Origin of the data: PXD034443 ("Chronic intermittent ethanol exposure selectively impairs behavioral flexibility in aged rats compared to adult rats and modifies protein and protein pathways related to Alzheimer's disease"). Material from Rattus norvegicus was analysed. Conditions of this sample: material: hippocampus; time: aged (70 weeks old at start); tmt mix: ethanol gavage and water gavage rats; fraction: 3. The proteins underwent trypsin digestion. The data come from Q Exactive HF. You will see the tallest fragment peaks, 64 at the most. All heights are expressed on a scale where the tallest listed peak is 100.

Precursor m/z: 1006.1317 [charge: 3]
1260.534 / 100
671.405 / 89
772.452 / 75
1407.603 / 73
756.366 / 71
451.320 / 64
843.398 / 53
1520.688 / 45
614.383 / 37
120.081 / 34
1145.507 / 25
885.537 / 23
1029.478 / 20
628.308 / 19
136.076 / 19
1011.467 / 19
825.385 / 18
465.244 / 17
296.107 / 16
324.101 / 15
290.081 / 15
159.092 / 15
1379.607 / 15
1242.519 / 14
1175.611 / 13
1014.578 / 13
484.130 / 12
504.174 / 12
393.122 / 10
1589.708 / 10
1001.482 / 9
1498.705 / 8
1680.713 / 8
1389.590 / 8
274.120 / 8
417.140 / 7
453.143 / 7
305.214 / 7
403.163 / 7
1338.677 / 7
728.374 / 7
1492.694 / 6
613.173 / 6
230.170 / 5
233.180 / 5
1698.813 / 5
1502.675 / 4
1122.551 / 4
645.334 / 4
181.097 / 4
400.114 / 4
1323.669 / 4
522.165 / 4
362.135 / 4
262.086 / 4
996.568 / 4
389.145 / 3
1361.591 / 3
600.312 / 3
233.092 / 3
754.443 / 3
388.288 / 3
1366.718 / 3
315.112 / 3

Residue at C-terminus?
Lysine, written K.

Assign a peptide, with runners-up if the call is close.
1. [+304.2071]-C[+57.0215]YQSWDDFIC[+57.0215]YC[+57.0215]ELTGYK[+304.2071]: 99%

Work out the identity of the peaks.
120.081	immonium F
136.076	immonium Y
159.092	immonium W
262.086	internal C[+57.0215]E-CO
274.120	internal SW
290.081	internal C[+57.0215]E
296.107	internal C[+57.0215]Y-CO
305.214	cleaved tag
324.101	internal C[+57.0215]Y
389.145	internal SWD
403.163	internal C[+57.0215]EL
417.140	internal WDD
451.320	y(1)
453.143	internal YC[+57.0215]E
465.244	b(1)
484.130	internal C[+57.0215]YC[+57.0215]
504.174	internal SWDD
600.312	a(2)
613.173	internal C[+57.0215]YC[+57.0215]E
614.383	y(2)
628.308	b(2)
671.405	y(3)
728.374	a(3)
754.443	y(4)-H2O
756.366	b(3)
772.452	y(4)
825.385	b(4)-H2O
843.398	b(4)
885.537	y(5)
996.568	y(6)-H2O
1001.482	a(5)
1011.467	b(5)-H2O
1014.578	y(6)
1029.478	b(5)

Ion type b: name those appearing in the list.
b1, b2, b3, b4 and b5.

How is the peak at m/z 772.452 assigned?
At m/z 772.452 the ion is y(4), which denotes the last 4 residues (TGYK), charge 1+.

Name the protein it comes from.
Contactin-associated protein 1 (Cntnap1, P97846), residues 556 to 573.

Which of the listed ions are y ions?
y1, y2, y3, y4, y5 and y6.